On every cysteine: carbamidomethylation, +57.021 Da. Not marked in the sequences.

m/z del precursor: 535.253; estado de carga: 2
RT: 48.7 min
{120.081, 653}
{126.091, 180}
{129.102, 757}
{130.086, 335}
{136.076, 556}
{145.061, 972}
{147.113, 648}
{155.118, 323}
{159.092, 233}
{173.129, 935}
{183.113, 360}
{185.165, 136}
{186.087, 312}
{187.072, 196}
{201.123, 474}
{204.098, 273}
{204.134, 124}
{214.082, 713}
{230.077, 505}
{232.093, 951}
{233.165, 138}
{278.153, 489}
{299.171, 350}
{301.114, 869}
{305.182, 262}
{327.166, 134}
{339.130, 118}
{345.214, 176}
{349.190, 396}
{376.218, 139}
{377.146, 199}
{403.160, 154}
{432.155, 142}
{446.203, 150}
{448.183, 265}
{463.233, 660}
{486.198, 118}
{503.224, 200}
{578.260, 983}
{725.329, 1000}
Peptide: SGSLFN[Deamidated]NAMK 90%; or SGSLFNN[Deamidated]AMK 5%
Monoisotopic mass: 1068.4910 Da | Bonds covered: 8 of 9 | Measured neutral mass: 1068.491 Da
Ions assigned (best match): [(120.081, "imm. F"), (129.102, "y1-H2O"), (130.086, "y1-NH3"), (145.061, "b2"), (147.113, "y1"), (173.129, "internal SL-CO"), (183.113, "internal SL-H2O"), (186.087, "internal NA"), (201.123, "internal SL"), (204.098, "a3"), (214.082, "b3-H2O"), (230.077, "internal N[Deamidated]N"), (232.093, "b3"), (278.153, "y2"), (301.114, "internal N[Deamidated]NA"), (327.166, "b4-H2O"), (349.190, "y3"), (377.146, "internal FN[Deamidated]N"), (432.155, "internal N[Deamidated]NAM"), (446.203, "y4-NH3"), (448.183, "internal FN[Deamidated]NA"), (463.233, "y4"), (578.260, "y5"), (725.329, "y6")]

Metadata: enzyme=trypsin. Acquisition instrument: Q Exactive.